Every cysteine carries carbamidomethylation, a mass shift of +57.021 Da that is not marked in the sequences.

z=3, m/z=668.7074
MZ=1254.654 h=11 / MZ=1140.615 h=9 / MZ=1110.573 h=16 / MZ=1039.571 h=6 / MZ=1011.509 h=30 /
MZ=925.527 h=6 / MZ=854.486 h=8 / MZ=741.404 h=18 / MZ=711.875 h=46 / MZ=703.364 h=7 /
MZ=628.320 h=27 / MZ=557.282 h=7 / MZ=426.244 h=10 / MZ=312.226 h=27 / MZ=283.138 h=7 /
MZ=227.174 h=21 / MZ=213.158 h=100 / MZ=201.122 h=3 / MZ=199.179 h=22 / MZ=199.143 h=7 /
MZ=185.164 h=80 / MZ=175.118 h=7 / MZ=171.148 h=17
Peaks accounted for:
y4: 426.244
y5: 557.282
y6: 628.320
y7: 741.404
y8: 854.486
y9: 925.527
y10: 1039.571
y11: 1140.615
y12: 1254.654
y14 2+: 711.875
b2: 213.158
b3: 312.226
y2-NH3: 201.122
y14-NH3 2+: 703.364
a2: 185.164
int VV-CO: 171.148
int VV: 199.143
int LI-CO: 199.179
int LI: 227.174
int NPA: 283.138
Call: VLVVGNPANTNALIAMHAAK (prob. 99%)
Monoisotopic mass: 2003.0986 Da; Matched intensity: 89%; Bond coverage: 12 of 19; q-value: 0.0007; Precursor neutral mass: 2003.100 Da; Residues whose order the peaks leave open: V1-L2, V4-N6, P7-A8, H17-K20

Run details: Sample details: organism: Homo sapiens; material: dental calculus (archaeological); extract: SP3 protein extraction, trypsin digest. Peptides were generated by digestion with trypsin. The mass spectrometer was Q Exactive.